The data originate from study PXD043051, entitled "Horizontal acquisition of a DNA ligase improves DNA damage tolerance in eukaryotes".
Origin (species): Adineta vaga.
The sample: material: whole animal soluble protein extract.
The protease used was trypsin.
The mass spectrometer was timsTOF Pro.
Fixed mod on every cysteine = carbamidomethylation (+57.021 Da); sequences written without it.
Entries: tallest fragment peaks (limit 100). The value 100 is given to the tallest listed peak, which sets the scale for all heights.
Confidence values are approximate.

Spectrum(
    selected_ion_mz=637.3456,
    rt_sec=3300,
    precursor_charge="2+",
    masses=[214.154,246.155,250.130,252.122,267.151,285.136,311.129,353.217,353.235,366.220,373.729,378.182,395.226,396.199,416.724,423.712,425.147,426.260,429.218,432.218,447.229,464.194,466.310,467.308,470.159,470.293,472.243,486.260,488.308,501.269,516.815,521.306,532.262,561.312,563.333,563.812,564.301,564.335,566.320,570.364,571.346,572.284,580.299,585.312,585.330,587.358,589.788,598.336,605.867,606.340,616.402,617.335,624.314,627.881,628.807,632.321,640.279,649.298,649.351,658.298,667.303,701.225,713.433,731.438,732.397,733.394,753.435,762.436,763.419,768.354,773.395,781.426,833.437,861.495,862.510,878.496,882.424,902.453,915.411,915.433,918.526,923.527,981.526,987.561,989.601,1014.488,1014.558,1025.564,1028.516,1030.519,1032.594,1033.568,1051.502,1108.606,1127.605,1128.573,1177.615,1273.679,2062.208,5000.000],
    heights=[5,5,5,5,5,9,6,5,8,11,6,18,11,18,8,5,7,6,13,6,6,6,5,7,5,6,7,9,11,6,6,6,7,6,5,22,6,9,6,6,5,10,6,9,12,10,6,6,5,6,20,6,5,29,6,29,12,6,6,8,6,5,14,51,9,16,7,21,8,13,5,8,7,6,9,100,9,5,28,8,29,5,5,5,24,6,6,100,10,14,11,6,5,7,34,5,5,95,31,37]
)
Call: FTFFDKEIVK 0.99
Formula: C63H92N12O16 | Theoretical neutral mass: 1272.6754 Da | Error: +1.0 ppm | Intensity explained: 33% | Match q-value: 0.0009
Peak labels:
366.220,y6 2+
378.182,b3-H2O
396.199,b3
470.293,y4-H2O
486.260,int. DKEI
488.308,y4
563.812,y9 2+
564.301,b9 2+
616.402,y5
640.279,b5-H2O
658.298,b5
713.433,y6-H2O
731.438,y6
878.496,y7
915.433,b7
1025.564,y8
1028.516,b8
1108.606,y9-H2O